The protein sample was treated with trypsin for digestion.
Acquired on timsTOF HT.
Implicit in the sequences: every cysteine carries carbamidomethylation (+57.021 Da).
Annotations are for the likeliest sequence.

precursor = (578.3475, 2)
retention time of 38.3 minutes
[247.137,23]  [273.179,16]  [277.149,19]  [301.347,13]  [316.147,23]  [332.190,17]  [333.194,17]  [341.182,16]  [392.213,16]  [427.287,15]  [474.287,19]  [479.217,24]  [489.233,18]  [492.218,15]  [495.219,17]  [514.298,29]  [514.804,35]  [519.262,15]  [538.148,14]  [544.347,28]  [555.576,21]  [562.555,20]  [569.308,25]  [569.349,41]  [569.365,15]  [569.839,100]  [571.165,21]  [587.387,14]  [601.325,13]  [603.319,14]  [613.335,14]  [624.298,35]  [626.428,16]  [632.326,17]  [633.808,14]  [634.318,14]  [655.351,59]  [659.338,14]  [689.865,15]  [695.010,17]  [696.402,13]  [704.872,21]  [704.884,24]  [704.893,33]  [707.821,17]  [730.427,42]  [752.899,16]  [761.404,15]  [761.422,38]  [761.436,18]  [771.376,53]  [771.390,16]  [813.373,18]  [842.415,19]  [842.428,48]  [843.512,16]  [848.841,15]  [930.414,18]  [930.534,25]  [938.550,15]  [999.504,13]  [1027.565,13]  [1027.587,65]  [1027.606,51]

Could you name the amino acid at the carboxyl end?
K, that is, lysine.

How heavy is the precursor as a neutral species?
From (m/z − 1.00728) × 2 we get 1154.680 Da.

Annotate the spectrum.
y4+ = 332.190 | y6+ +LV = 544.347 | y7+ +W = 730.427 | y8+ +I = 843.512 | y9+ +S = 930.534 | y10+ +P = 1027.587 | y10++ = 514.298 | b9+ = 938.550 | precursor-H2O++ = 569.349 | precursor-NH3++ = 569.839 | y10++ isotope = 514.804

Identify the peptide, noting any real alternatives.
KPSIWLVGGAK
Match probability: 0.99
Other candidates: none close

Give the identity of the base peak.
The m/z 569.839 peak is precursor-NH3++, meaning the whole peptide after loss of ammonia.

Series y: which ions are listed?
y4, y6, y7, y8, y9 and y10.

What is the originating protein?
Phosphoglycerate kinase (NEF87_004365, A0ABY6HXD5), residues 191 to 201.